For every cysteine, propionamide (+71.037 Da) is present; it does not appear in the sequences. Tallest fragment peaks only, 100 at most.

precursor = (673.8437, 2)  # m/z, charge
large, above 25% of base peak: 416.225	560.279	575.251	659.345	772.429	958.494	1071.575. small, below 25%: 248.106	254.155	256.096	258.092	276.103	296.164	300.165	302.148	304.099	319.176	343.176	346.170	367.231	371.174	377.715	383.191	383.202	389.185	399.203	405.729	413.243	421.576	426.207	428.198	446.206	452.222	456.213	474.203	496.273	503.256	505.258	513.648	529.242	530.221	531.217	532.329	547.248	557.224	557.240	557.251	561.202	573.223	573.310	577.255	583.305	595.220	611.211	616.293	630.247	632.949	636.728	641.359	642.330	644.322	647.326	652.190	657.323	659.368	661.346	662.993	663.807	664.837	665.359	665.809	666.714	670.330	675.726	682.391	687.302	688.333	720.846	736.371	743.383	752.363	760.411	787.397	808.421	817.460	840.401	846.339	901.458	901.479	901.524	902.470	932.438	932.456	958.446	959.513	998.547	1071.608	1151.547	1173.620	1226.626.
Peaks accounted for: a2+ (248.106), b2-H2O+ (258.092), b2+ (276.103), y3-NH3+ (302.148), y3+ (319.176), b3-H2O+ (371.174), y8-H2O++ (377.715), b3+ (389.185), y4-NH3+ (399.203), y4+ (416.225), b4-H2O+ (428.198), b4+ (446.206), y5+ (503.256), b5-H2O+ (557.240), y6+ (560.279), b5+ (575.251), y7+ (659.345), p-H2O++ (664.837), b6+ (688.333), y8+ (772.429), b7+ (787.397), y9+ (901.479), y10+ (958.494), y11+ (1071.575)
Potential peptides:
1. CTLGEIVGSPGSR, probability 99%
Explained intensity: 64%
Backbone bonds with an ion: 9 of 12
Source protein: Copine-5 (CPNE5, Q9HCH3)
Location: 117-129
Organism: Homo sapiens
Order not fixed by the main ion series: C1-T2, G11-R13

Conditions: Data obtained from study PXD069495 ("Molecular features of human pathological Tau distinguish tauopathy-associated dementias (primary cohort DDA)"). Species sampled: Homo sapiens. Conditions of this sample: material: cerebral cortex; clinical group: chronic traumatic encephalopathy; extract: sarkosyl-insoluble fraction. Proteins were digested with trypsin. Measurements were performed with timsTOF Pro as the instrument.